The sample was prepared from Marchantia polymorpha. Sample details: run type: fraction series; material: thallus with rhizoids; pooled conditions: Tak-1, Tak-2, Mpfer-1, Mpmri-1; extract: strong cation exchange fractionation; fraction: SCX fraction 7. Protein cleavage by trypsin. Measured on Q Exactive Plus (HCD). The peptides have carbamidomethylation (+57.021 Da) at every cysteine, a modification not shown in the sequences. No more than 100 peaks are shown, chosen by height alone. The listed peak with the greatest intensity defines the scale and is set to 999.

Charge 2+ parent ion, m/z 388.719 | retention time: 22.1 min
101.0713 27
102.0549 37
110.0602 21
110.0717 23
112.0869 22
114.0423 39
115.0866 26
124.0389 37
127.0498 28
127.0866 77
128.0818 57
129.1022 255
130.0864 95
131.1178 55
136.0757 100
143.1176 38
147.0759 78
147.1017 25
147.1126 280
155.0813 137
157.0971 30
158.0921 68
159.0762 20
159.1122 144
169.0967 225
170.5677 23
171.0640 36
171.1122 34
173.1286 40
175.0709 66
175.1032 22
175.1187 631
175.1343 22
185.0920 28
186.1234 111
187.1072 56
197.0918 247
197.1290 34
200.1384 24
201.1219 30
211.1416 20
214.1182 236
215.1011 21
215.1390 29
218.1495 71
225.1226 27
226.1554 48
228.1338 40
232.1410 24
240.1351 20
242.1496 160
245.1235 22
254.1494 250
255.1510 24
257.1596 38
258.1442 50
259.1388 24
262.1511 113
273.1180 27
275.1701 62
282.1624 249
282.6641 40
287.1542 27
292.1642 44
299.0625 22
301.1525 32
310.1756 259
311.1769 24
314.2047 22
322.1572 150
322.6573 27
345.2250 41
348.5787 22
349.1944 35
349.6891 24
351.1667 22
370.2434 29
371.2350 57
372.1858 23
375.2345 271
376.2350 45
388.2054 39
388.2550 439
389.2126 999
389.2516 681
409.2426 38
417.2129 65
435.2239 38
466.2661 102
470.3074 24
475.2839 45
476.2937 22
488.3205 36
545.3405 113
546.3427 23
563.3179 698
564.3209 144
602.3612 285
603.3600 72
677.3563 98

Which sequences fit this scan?
1. VNPGVYK (confident, 99%)

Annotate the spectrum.
y1+ 147.1126, y2+ 310.1756, y3+ 409.2426, y4+ 466.2661, y5+ 563.3179, y5++ 282.1624, y6+ 677.3563, b2+ 214.1182, y1-H2O+ 129.1022, y1-NH3+ 130.0864, y2-H2O+ 292.1642, y4-NH3++ 225.1226, b2-NH3+ 197.0918, b4-NH3+ 351.1667, a2+ 186.1234, PGV internal 254.1494, PGVY internal 417.2129, immonium Y 136.0757, PGV internal M+1 255.1510, y5++ M+1 282.6641, y2+ M+1 311.1769, y5+ M+1 564.3209

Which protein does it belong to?
Pectinesterase (AXG93_2931s1060, A0A176VVN6), residues 113 to 119.

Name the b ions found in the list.
b2.

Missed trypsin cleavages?
None were missed.

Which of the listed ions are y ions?
y1, y2, y3, y4, y5 and y6.